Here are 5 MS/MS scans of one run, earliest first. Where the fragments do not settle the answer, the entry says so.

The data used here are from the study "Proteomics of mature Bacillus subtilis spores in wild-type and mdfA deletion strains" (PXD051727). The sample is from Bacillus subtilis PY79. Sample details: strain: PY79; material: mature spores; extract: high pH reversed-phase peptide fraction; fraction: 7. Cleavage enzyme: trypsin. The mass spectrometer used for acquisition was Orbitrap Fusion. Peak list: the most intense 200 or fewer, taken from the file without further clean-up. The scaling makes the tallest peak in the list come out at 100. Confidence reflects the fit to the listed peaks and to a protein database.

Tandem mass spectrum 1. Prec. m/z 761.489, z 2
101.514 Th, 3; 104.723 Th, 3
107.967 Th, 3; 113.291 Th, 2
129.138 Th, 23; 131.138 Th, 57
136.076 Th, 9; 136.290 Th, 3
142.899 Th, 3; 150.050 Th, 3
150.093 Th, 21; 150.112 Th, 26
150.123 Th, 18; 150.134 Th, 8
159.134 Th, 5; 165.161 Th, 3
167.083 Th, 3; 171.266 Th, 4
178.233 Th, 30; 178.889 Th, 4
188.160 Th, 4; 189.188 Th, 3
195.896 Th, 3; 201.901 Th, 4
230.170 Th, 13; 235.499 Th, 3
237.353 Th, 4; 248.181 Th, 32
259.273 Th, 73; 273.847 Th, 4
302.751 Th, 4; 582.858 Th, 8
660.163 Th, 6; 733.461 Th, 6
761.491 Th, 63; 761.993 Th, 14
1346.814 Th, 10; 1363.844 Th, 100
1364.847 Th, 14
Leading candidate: no reliable match

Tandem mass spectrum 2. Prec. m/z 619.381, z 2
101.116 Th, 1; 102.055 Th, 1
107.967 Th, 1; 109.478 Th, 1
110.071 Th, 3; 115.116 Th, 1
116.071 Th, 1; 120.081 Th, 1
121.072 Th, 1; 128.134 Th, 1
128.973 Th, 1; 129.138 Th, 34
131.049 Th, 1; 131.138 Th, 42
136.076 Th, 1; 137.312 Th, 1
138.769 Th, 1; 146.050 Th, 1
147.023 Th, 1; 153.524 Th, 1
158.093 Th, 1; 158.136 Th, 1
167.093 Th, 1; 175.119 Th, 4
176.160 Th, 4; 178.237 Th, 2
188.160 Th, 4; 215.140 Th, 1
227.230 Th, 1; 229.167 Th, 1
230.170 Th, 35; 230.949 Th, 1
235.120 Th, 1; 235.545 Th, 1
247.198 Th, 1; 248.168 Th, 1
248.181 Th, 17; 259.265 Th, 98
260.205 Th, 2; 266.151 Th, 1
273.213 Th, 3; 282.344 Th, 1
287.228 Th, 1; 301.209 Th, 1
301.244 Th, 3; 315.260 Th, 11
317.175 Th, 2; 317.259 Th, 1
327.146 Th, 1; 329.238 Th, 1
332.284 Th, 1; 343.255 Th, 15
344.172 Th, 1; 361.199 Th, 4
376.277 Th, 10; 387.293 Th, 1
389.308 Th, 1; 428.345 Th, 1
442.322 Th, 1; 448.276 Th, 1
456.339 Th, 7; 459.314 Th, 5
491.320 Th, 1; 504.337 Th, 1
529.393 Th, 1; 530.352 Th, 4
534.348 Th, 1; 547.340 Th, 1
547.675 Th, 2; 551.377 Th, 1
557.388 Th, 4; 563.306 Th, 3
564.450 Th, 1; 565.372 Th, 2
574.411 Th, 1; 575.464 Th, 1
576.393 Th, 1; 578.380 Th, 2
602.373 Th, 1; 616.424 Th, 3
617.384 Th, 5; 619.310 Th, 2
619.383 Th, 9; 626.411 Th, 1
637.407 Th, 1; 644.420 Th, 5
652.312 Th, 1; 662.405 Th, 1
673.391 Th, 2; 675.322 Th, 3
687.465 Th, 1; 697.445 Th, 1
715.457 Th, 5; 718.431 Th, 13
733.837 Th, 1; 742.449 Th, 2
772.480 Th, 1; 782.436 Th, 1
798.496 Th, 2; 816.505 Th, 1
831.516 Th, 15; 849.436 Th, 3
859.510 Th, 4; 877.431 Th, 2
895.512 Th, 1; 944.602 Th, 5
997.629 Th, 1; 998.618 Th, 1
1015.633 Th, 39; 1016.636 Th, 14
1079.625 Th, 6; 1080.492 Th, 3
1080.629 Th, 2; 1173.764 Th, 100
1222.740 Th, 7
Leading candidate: (+229.16)-ILTSAM(+15.99)K(+229.16)
Confidence: 90%
Monoisotopic mass: 1236.7517 Da; Stretches of unproven order: none
Labelled peaks: [(128.13, "tag reporter"), (129.14, "tag reporter"), (131.14, "tag reporter"), (230.17, "whole tag"), (315.26, "a1"), (343.26, "b1"), (376.28, "y1"), (428.35, "a2"), (456.34, "b2"), (459.31, "y2-CH4SO"), (529.39, "a3"), (530.35, "y3-CH4SO"), (557.39, "b3"), (616.42, "a4"), (617.38, "y4-CH4SO"), (619.38, "precursor++"), (626.41, "b4-H2O"), (644.42, "b4"), (687.47, "a5"), (697.45, "b5-H2O"), (715.46, "b5"), (718.43, "y5-CH4SO"), (782.44, "y5"), (798.50, "b6-CH4SO"), (831.52, "y6-CH4SO"), (895.51, "y6")]

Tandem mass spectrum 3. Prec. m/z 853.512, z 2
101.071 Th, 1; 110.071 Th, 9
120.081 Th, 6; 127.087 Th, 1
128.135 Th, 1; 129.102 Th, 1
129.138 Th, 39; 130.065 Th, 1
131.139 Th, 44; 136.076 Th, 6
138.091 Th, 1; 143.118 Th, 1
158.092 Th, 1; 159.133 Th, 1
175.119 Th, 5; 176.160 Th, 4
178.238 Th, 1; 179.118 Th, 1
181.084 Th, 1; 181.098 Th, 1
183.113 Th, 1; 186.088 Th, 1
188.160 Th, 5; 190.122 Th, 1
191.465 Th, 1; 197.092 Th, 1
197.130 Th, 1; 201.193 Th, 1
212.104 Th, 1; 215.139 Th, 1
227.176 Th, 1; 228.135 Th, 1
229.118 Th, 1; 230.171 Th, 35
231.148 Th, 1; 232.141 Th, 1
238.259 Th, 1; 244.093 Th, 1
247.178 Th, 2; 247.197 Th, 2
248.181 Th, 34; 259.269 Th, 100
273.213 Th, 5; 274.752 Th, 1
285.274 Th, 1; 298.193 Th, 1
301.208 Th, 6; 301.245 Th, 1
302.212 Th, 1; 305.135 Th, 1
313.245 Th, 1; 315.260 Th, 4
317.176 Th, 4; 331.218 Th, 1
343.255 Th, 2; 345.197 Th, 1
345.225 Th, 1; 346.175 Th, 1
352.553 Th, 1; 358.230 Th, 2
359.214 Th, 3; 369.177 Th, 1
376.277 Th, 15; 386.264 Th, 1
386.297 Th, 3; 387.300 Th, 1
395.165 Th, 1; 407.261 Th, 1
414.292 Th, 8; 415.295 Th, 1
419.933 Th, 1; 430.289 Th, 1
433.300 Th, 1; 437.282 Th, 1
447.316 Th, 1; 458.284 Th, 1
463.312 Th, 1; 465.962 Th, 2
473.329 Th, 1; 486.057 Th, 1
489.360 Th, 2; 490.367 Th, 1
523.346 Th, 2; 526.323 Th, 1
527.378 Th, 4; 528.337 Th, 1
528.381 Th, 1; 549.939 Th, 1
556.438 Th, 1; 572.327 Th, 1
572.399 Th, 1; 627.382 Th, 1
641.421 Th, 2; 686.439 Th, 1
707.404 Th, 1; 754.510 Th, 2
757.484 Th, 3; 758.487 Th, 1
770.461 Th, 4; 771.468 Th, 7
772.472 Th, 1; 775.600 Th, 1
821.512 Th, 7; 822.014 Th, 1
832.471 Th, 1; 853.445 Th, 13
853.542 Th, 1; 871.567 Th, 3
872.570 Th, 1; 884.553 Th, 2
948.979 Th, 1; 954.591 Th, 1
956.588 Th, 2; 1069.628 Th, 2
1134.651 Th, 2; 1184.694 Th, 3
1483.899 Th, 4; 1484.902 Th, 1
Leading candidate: no peptide assigned

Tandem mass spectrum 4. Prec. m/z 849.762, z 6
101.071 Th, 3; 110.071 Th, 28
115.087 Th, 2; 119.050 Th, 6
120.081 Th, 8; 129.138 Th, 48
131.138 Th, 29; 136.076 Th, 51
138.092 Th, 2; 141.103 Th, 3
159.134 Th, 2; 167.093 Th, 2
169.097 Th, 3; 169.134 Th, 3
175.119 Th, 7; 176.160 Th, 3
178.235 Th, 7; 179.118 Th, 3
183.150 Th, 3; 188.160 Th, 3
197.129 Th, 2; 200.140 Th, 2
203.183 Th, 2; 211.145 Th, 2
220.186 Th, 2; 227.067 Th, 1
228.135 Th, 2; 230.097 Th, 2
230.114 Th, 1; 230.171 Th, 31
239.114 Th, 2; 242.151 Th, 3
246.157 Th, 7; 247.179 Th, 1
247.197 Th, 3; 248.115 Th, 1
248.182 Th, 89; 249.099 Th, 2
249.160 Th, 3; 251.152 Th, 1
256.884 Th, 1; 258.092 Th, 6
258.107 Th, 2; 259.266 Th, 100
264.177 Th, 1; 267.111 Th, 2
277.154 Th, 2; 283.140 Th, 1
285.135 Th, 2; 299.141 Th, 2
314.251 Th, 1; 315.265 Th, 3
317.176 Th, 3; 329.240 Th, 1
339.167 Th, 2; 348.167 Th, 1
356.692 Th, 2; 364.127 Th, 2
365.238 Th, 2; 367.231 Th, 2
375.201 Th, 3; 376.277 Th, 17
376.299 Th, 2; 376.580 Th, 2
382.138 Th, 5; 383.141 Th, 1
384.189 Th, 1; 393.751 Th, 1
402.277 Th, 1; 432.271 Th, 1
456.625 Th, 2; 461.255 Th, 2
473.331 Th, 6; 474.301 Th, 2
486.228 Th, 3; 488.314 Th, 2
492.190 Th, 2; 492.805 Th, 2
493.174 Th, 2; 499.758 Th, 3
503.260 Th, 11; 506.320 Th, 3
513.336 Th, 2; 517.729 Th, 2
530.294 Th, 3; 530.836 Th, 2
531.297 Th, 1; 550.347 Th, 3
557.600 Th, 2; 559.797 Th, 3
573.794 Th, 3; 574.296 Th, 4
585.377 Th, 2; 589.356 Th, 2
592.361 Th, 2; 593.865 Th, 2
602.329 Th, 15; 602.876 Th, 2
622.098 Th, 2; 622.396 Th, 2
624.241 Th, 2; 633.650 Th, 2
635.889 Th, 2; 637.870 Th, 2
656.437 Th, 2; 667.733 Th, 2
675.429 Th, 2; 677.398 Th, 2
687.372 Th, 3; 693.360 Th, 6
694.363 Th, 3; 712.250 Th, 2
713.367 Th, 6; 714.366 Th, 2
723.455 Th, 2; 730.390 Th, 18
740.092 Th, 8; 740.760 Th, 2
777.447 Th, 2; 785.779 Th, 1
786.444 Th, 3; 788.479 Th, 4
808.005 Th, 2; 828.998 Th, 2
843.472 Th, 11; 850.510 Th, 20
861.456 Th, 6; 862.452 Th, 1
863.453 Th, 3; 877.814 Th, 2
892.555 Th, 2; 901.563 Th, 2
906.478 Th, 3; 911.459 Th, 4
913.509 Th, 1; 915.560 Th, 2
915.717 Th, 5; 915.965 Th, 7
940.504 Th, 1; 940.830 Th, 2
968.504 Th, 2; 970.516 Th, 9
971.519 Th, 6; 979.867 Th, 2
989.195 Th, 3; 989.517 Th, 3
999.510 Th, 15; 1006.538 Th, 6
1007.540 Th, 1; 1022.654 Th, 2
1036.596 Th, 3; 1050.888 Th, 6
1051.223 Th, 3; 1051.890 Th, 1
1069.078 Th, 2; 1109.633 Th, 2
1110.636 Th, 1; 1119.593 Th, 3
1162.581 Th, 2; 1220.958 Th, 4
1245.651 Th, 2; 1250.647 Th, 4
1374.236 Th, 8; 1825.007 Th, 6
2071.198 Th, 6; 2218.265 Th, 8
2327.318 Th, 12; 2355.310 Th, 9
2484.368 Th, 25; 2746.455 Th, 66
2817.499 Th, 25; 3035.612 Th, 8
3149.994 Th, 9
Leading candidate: no reliable match

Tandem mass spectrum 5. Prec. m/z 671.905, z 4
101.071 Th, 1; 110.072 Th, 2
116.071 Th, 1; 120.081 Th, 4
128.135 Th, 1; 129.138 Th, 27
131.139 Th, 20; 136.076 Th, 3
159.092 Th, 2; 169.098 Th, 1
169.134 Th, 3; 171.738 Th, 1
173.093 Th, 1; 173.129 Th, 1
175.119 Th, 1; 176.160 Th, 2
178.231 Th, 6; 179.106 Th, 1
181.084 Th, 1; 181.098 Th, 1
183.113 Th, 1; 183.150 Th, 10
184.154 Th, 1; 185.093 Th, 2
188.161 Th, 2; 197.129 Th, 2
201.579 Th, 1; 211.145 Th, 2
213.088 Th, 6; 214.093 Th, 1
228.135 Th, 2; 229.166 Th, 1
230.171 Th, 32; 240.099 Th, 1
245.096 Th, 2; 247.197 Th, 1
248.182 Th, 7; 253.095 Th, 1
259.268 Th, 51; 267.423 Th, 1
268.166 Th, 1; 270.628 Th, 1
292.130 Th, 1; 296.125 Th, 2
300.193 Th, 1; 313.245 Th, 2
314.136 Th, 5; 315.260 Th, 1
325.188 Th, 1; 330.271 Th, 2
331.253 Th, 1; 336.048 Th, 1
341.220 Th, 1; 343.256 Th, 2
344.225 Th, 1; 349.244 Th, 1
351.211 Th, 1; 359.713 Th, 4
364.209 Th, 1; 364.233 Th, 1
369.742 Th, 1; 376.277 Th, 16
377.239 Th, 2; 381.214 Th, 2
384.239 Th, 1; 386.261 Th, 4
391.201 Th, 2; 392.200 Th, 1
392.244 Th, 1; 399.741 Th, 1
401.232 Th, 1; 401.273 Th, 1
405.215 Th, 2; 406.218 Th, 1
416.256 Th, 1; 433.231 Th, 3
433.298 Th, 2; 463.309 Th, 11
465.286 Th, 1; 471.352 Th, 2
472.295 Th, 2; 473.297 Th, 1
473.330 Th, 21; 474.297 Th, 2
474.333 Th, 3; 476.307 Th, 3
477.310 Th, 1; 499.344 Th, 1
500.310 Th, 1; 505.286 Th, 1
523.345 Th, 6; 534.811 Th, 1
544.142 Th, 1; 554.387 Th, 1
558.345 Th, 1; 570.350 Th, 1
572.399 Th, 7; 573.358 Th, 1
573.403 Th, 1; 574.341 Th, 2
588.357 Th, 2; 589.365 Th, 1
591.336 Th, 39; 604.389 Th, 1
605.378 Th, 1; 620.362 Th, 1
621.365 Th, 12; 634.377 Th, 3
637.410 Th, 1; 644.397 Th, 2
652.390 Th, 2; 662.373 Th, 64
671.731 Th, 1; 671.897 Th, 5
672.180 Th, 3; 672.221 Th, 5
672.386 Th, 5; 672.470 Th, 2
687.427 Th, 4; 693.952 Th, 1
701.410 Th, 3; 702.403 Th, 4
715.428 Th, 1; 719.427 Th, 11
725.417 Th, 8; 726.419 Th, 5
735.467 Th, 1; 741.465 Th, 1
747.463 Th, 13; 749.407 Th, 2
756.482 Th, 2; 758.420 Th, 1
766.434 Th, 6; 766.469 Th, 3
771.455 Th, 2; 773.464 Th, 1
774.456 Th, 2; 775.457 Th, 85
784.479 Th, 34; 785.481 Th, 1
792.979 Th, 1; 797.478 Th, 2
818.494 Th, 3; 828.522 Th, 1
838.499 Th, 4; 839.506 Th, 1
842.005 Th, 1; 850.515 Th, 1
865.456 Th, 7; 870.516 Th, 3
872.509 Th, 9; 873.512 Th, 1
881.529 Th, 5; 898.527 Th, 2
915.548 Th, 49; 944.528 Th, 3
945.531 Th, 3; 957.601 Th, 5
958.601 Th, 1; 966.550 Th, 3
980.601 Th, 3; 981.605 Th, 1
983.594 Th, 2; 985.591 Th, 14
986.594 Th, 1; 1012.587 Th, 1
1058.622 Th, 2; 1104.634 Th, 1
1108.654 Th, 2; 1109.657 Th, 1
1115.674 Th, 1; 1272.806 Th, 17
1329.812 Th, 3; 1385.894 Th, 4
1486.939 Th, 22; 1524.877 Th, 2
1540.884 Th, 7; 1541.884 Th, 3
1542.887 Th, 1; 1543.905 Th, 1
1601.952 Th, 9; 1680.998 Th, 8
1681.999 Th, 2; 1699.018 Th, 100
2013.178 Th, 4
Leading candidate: none found